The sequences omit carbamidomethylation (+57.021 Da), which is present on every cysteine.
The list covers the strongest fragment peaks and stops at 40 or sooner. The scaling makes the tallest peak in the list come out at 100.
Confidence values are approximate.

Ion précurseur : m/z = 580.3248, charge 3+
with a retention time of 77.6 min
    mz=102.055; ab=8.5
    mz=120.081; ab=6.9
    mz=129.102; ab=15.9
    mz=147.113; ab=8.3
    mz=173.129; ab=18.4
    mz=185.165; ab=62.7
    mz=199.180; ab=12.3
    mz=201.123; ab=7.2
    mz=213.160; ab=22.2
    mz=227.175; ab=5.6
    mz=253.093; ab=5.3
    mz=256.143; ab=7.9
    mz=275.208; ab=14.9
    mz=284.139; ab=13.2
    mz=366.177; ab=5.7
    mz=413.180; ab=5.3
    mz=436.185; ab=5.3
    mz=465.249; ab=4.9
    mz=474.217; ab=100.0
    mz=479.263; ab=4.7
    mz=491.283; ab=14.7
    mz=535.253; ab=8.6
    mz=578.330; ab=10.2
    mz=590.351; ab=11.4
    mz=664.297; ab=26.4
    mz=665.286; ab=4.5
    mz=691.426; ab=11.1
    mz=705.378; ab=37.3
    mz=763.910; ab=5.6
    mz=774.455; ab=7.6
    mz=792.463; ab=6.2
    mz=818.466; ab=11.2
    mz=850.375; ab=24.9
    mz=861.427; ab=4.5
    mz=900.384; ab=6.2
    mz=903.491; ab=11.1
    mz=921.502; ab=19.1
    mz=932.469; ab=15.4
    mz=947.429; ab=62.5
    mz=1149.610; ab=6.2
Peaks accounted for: y1 +K at 147.113 | y2 +K at 275.208 | y4 +TD at 491.283 | y5 +V at 590.351 | y6 +D at 705.378 | y7 +I at 818.466 | y13 2+ at 763.910 | b2 +VI at 213.160 | b4 +DH at 465.249 | b5 +L at 578.330 | b7 +LT at 792.463 | b8 +E at 921.502 | b10 +ID at 1149.610 | y1-H2O at 129.102 | b7-H2O at 774.455 | b8-H2O at 903.491 | a2 at 185.165 | int VT-CO at 173.129 | int LL-CO at 199.180 | int VT at 201.123 | int LL at 227.175 | int DH at 253.093 | int IDH at 366.177 | int IDHL at 479.263 | imm(E) at 102.055
Assignment: VIDHLLTEIDVTDKK (0.99)
Mods: none; Chemical formula: C77H131N19O26; Explained intensity: 53%; Cleavages seen: 10 of 14; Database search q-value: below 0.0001; Order not shown by the fragments: V1-I2, D3-H4, L6-T7, T12-D13
Likely interfering peptide: IVPWEVCEK (2+), giving y3 at 436.185 | y4 at 535.253 | y5 at 664.297 | y6 at 850.375 | y7 at 947.429

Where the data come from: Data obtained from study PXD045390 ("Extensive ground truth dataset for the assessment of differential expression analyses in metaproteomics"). The protein sample was treated with trypsin for digestion. MS instrument: Orbitrap Exploris 480 | fragmentation: HCD.